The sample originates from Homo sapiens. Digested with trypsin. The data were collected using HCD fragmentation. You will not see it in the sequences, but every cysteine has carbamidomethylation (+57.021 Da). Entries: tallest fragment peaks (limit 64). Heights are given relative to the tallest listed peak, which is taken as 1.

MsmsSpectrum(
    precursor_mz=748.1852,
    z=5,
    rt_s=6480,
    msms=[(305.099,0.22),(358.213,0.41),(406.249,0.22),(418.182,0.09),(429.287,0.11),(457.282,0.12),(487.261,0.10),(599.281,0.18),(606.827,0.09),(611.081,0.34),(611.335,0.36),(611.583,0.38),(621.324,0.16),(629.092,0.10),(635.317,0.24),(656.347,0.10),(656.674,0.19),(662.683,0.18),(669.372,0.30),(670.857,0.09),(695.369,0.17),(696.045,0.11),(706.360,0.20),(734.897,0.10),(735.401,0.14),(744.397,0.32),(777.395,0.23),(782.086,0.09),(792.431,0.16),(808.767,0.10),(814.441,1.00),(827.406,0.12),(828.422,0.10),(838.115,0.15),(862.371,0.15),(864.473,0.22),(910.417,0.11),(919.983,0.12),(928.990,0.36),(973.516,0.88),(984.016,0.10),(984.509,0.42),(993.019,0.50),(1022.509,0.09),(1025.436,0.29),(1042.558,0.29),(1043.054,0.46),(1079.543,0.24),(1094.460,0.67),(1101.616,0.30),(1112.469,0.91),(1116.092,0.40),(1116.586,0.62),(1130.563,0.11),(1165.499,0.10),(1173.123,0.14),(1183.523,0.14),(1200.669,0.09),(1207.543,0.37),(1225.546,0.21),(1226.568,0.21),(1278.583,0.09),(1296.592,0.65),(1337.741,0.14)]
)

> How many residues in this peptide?
It has 33 residues.

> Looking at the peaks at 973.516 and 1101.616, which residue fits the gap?
The gap amounts to 128.100; the matching residue is lysine (K) at residue mass 128.095.

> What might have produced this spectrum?
SDLFFHDYSIAPLFVQENYIHVKPVAAGGDMKK
Estimated confidence: confident, 99%

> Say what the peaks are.
internal PLF = 358.213, y3 = 406.249, internal PLFV = 457.282, y10^2 = 487.261, y6 = 635.317, y13^2 = 669.372, y19^3 = 695.369, y7 = 706.360, y20^3 = 744.397, y8 = 777.395, y21^3 = 782.086, y22^3 = 814.441, b14^2 = 827.406, y23^3 = 838.115, b7 = 862.371, y16^2 = 864.473, y17-H2O^2 = 919.983, y17^2 = 928.990, y10 = 973.516, y18-H2O^2 = 984.016, y18-NH3^2 = 984.509, y18^2 = 993.019, b8 = 1025.436, y19^2 = 1042.558, y19^2 isotope = 1043.054, b9-H2O = 1094.460, y11 = 1101.616, b9 = 1112.469, y20^2 = 1116.092, y20^2 isotope = 1116.586, y12 = 1200.669, b10-H2O = 1207.543, b10 = 1225.546, b11-H2O = 1278.583, b11 = 1296.592, y13 = 1337.741

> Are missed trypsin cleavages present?
1 missed, following K32.